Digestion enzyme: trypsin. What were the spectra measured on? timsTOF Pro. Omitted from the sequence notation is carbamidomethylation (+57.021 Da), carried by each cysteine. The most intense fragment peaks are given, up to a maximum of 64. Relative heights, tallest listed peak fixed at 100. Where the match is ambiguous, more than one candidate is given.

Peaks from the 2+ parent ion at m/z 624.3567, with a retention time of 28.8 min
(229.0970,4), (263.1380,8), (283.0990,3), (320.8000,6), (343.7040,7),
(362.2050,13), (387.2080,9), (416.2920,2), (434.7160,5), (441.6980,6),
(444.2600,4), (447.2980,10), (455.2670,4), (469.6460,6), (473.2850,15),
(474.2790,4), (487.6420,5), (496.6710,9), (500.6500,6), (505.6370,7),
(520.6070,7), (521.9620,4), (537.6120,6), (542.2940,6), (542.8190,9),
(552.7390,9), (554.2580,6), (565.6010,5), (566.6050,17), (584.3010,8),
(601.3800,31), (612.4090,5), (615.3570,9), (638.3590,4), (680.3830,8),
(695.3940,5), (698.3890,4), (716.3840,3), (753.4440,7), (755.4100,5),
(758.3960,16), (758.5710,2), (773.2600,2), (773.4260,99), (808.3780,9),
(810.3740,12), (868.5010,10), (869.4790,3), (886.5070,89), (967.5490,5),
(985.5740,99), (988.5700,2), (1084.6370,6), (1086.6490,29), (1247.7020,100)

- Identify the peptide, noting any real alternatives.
  YVVLGDGQIRK
Certainty: secure

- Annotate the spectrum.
    263.1380 b(2)
  362.2050 b(3)
  387.2080 y(7)^2
  416.2920 y(3)
  455.2670 internal GQIR
  542.2940 b(10)-H2O^2
  542.8190 y(10)^2
  601.3800 y(5)
  615.3570 precursor-H2O^2
  698.3890 y(6)-H2O
  755.4100 y(7)-H2O
  773.4260 y(7)
  868.5010 y(8)-H2O
  869.4790 y(8)-NH3
  886.5070 y(8)
  967.5490 y(9)-H2O
  985.5740 y(9)
  1084.6370 y(10)
  1247.7020 precursor

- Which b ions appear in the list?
  b2 and b3.